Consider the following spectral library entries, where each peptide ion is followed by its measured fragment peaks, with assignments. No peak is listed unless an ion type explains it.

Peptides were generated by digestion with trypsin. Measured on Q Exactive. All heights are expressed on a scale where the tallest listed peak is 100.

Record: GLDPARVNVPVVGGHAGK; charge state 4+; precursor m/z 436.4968
171.113	30	b2+
204.134	19	y2+
252.109	18	internal GGH
275.171	14	y3+
323.145	16	internal GGHA
351.175	18	internal VGGH
394.219	17	y4-H2O+
412.229	8	y4+
469.250	6	y5+
526.273	66	y6+
538.309	85	internal PARVN
625.341	100	y7+
637.381	44	internal PARVNV
724.410	58	y8+
821.459	26	y9+
How sure: 0.99

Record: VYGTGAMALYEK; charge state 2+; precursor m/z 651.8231
159.076	9	internal GT
203.084	7	internal AM
221.091	4	internal YG
235.144	100	a2+
263.139	21	b2+
265.118	3	internal YE-CO
276.155	14	y2+
293.113	5	internal YE
320.160	5	b3+
331.143	6	internal GAMA
439.219	51	y3+
552.303	35	y4+
623.340	39	y5+
754.379	22	y6+
882.436	30	y8+
1040.510	31	y10+
How sure: 0.99